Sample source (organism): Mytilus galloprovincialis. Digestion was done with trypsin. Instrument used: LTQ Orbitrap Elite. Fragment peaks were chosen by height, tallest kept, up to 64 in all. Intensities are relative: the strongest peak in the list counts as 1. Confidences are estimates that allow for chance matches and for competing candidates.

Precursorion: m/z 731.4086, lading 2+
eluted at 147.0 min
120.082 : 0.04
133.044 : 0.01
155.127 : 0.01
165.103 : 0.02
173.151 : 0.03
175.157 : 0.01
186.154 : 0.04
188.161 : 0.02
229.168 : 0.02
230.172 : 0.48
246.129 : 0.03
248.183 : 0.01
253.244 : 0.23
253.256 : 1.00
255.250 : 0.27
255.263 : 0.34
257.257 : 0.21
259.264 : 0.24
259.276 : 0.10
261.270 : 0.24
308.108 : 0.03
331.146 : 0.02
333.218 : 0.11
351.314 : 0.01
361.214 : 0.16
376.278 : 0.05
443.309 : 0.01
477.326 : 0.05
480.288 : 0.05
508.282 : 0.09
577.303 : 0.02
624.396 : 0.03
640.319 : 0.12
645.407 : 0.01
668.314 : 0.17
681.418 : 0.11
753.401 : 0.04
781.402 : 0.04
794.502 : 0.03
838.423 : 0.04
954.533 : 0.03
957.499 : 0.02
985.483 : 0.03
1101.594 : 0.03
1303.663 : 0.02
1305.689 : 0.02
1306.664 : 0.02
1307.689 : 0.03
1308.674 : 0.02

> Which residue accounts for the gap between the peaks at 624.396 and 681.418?
Observed difference: 57.022. Matching residue: glycine (G). Residue mass: 57.021.

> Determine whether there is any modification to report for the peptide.
Yes, this peptide carries a TMT 6/10/11-plex tag on the N-terminus, carbamidomethylation on C3 and a TMT 6/10/11-plex tag on K8.

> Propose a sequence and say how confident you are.
- (+229.16)-MFC(+57.02)IGFTK(+229.16): 0.99

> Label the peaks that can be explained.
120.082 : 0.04 immonium F
133.044 : 0.01 immonium C(cam)
155.127 : 0.01 ?
165.103 : 0.02 ?
173.151 : 0.03 ?
175.157 : 0.01 ?
186.154 : 0.04 ?
188.161 : 0.02 ?
229.168 : 0.02 ?
230.172 : 0.48 whole tag
246.129 : 0.03 ?
248.183 : 0.01 ?
253.244 : 0.23 ?
253.256 : 1.00 ?
255.250 : 0.27 ?
255.263 : 0.34 ?
257.257 : 0.21 ?
259.264 : 0.24 ?
259.276 : 0.10 ?
261.270 : 0.24 ?
308.108 : 0.03 ?
331.146 : 0.02 C(+57.02)IG internal
333.218 : 0.11 a1
351.314 : 0.01 ?
361.214 : 0.16 b1
376.278 : 0.05 y1
443.309 : 0.01 ?
477.326 : 0.05 y2
480.288 : 0.05 a2
508.282 : 0.09 b2
577.303 : 0.02 ?
624.396 : 0.03 y3
640.319 : 0.12 a3
645.407 : 0.01 ?
668.314 : 0.17 b3
681.418 : 0.11 y4
753.401 : 0.04 a4
781.402 : 0.04 b4
794.502 : 0.03 y5
838.423 : 0.04 b5
954.533 : 0.03 y6
957.499 : 0.02 a6
985.483 : 0.03 b6
1101.594 : 0.03 y7
1303.663 : 0.02 ?
1305.689 : 0.02 ?
1306.664 : 0.02 ?
1307.689 : 0.03 ?
1308.674 : 0.02 ?

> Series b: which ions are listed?
b1, b2, b3, b4, b5 and b6.

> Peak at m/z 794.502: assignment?
m/z 794.502 is identified as y5, representing the last 5 residues (IGFTK), charge 1+.

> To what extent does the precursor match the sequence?
That is an error of +6.9 ppm, since the calculated m/z is 731.4036.

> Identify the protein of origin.
Small ribosomal subunit protein eS1 (MGAL_10B057105, A0A8B6CX88), residues 120 to 127.